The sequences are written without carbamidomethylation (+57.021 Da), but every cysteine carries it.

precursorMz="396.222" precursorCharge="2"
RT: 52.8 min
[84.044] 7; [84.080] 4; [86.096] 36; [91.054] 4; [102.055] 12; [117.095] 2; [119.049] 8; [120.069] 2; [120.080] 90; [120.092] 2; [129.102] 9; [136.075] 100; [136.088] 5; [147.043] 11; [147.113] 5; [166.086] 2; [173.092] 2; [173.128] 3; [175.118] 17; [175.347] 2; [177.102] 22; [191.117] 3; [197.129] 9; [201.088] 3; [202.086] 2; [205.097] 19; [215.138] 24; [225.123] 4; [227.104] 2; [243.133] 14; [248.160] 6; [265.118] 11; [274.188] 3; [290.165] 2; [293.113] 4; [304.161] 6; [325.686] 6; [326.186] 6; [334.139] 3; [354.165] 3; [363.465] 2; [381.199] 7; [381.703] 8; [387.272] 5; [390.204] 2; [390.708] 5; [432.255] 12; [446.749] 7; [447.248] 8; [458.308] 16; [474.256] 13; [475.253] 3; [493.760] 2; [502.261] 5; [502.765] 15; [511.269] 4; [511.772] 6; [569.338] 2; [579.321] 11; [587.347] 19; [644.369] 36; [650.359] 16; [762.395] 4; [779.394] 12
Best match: FGEALVR (confidence 99%)
Elemental formula: C36H58N10O10
Calculated mass: 790.4337 Da
Backbone bonds with an ion: 6 of 6
Cleavage: one end was not made by the enzyme
Residues the ladder does not order: none
Ion assignments:
[84.044] 7 [imm E-H2O]; [84.080] 4 [unknown]; [86.096] 36 [imm L/I]; [91.054] 4 [unknown]; [102.055] 12 [imm E]; [117.095] 2 [unknown]; [119.049] 8 [unknown]; [120.069] 2 [unknown]; [120.080] 90 [imm F]; [120.092] 2 [unknown]; [129.102] 9 [unknown]; [136.075] 100 [unknown]; [136.088] 5 [unknown]; [147.043] 11 [unknown]; [147.113] 5 [unknown]; [166.086] 2 [unknown]; [173.092] 2 [unknown]; [173.128] 3 [unknown]; [175.118] 17 [y1+]; [175.347] 2 [unknown]; [177.102] 22 [a2+]; [191.117] 3 [unknown]; [197.129] 9 [unknown]; [201.088] 3 [unknown]; [202.086] 2 [unknown]; [205.097] 19 [b2+]; [215.138] 24 [unknown]; [225.123] 4 [unknown]; [227.104] 2 [unknown]; [243.133] 14 [unknown]; [248.160] 6 [unknown]; [265.118] 11 [unknown]; [274.188] 3 [y2+]; [290.165] 2 [unknown]; [293.113] 4 [unknown]; [304.161] 6 [unknown]; [325.686] 6 [unknown]; [326.186] 6 [unknown]; [334.139] 3 [b3+]; [354.165] 3 [unknown]; [363.465] 2 [unknown]; [381.199] 7 [unknown]; [381.703] 8 [unknown]; [387.272] 5 [y3+]; [390.204] 2 [unknown]; [390.708] 5 [unknown]; [432.255] 12 [unknown]; [446.749] 7 [unknown]; [447.248] 8 [unknown]; [458.308] 16 [y4+]; [474.256] 13 [unknown]; [475.253] 3 [unknown]; [493.760] 2 [unknown]; [502.261] 5 [unknown]; [502.765] 15 [unknown]; [511.269] 4 [unknown]; [511.772] 6 [unknown]; [569.338] 2 [y5-H2O+]; [579.321] 11 [unknown]; [587.347] 19 [y5+]; [644.369] 36 [y6+]; [650.359] 16 [unknown]; [762.395] 4 [unknown]; [779.394] 12 [unknown]

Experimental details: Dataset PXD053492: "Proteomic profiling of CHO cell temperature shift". The origin of the sample is Cricetulus griseus. Sample details: strain: CHO-K1 (monoclonal antibody producing); material: cells; medium: SFM-II; treatment: temperature shift to 31 °C. Digest: trypsin. Note that the data were acquired on Orbitrap Eclipse with HCD fragmentation.